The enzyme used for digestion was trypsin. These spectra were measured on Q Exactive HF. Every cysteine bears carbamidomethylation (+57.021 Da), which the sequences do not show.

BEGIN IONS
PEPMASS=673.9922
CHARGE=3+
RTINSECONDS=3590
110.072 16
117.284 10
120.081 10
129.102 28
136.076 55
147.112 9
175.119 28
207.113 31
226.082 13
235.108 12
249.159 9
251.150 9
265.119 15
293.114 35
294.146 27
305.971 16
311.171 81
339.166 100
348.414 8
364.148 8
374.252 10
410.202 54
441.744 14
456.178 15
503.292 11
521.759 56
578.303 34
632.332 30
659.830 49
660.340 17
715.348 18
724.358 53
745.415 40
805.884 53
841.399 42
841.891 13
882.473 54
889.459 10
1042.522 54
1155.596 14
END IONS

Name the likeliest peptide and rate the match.
[-17.0265]-QNIAYEYLCHLEEAKR, probability 99%

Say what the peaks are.
339.166 → b3
311.171 → a3
521.759 → y8++
136.076 → immonium Y
410.202 → b4
1042.522 → y8
882.473 → y7
805.884 → y12++
724.358 → y11++
659.830 → y10++
841.399 → y13++
745.415 → y6
293.114 → int YE
578.303 → y9++
207.113 → int AY-CO
632.332 → y5
175.119 → y1
715.348 → y11-H2O++
110.072 → immonium H
265.119 → int YE-CO
456.178 → int YEY
1155.596 → y9
441.744 → y7++
226.082 → b2
235.108 → int AY
503.292 → y4
374.252 → y3
251.150 → int HL
364.148 → int AYE

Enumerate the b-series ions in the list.
b2, b3 and b4.

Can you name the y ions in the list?
y1, y3, y4, y5, y6, y7, y8, y9, y10, y11, y12 and y13.